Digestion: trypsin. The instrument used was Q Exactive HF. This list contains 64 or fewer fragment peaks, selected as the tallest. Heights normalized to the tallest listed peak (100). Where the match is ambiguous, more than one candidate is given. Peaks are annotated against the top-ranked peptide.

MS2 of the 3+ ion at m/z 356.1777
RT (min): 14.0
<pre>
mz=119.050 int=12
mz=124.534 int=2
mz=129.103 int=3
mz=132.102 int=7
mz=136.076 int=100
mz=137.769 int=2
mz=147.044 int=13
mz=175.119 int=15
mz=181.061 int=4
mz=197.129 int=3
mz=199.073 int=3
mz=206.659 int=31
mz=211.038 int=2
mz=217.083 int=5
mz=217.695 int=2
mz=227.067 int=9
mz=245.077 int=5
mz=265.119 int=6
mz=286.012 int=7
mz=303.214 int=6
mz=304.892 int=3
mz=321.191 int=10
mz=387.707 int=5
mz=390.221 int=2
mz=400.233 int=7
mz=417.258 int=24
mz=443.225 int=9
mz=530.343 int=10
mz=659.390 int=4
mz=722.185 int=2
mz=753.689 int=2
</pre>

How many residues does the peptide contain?
8 residues long.

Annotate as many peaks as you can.
136.076  immonium Y
175.119  y1
217.083  internal ED-CO
227.067  internal ED-H2O
245.077  internal ED
265.119  a2
303.214  y2
321.191  y5-H2O²⁺
387.707  y6²⁺
400.233  y3-NH3
417.258  y3
443.225  y7-H2O²⁺
530.343  y4
659.390  y5

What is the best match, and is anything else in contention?
YEDEINKR, 0.99

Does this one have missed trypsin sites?
1 (after K7).

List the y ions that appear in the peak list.
y1, y2, y3, y4, y5 and y6.